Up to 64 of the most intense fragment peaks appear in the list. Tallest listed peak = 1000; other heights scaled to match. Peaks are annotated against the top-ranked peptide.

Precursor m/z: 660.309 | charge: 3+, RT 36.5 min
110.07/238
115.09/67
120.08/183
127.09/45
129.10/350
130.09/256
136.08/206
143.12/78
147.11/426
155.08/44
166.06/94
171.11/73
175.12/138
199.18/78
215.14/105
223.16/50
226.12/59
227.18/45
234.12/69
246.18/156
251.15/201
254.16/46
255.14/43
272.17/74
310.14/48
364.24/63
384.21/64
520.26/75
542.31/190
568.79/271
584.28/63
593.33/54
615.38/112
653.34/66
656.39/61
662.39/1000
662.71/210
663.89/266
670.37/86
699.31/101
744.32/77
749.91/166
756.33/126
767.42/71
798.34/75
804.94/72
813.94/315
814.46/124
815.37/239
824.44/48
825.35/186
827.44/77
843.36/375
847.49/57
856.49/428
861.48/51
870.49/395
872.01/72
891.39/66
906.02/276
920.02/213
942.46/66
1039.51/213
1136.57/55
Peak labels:
147.11  y1
246.18  y2
593.33  y5
827.44  y7
942.46  y8
1039.51  y9
520.26  y9++
1136.57  y10
568.79  y10++
254.16  b2
584.28  b5
699.31  b6
756.33  b7
843.36  b8
129.10  y1-H2O
130.09  y1-NH3
825.35  b8-H2O
815.37  a8
310.14  int. PPD
120.08  F immonium
136.08  Y immonium
Putative peptide: RPTNDDGSPPDYAAEFVK
How sure: 99%
Formula: C86H127N23O31
Monoisotopic mass: 1977.9068 Da
Intensity explained: 37%
Backbone bonds with an ion: 11 of 17
Residues the ladder does not order: R1-P2, T3-D5, Y12-A13, A14-F16

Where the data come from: Peptides were produced with trypsin as the protease. MS2 fragmentation method: HCD.